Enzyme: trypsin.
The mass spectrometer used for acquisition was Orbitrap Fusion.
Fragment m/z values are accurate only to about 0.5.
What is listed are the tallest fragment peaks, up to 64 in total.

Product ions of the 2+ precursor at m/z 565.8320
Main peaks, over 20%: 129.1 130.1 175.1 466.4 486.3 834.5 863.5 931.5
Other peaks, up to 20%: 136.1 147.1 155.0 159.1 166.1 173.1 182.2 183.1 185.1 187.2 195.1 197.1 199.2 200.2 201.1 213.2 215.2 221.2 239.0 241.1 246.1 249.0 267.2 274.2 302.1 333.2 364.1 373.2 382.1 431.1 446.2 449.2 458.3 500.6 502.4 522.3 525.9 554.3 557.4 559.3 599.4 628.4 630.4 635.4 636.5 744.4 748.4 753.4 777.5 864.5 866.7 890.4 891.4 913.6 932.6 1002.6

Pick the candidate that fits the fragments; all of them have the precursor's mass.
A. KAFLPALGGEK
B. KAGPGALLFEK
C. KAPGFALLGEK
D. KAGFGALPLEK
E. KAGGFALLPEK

Answer: C

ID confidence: near certain, 99%
Peak identities:
129.1  y(1)-H2O
466.4  y(9) 2+
931.5  y(9)
834.5  y(8)
630.4  y(6)
554.3  b(6)-H2O
147.1  y(1)
932.6  y(9) isotope
446.2  y(4)
200.2  b(2)
559.3  y(5)
183.1  b(2)-NH3
333.2  y(3)
1002.6  y(10)
182.2  b(2)-H2O
777.5  y(7)
913.6  y(9)-H2O